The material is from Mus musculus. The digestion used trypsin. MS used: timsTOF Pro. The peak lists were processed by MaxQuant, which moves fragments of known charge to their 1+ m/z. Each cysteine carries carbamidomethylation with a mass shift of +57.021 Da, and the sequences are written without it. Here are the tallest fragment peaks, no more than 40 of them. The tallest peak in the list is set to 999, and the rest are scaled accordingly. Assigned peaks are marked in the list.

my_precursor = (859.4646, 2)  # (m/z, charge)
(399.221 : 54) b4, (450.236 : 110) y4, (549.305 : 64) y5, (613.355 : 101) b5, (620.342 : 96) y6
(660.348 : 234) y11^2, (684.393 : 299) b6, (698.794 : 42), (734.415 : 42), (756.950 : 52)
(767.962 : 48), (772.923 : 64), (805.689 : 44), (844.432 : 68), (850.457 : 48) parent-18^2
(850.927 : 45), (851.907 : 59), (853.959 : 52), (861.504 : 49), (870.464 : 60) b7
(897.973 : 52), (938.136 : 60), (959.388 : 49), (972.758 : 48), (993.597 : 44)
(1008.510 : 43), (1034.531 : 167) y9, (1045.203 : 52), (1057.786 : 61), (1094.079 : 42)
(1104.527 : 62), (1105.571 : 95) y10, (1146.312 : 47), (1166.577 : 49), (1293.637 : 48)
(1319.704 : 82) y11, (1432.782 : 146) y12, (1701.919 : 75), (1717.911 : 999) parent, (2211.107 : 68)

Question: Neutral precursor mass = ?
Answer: A neutral mass of 1716.915 Da follows from (m/z − 1.00728) × 2.

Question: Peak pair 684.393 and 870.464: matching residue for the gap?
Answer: For a gap of 186.071, the match is tryptophan (W), with residue mass 186.079.

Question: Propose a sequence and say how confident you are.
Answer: GEVIK(hib)AWDIAVATMK
Confidence: high, 90%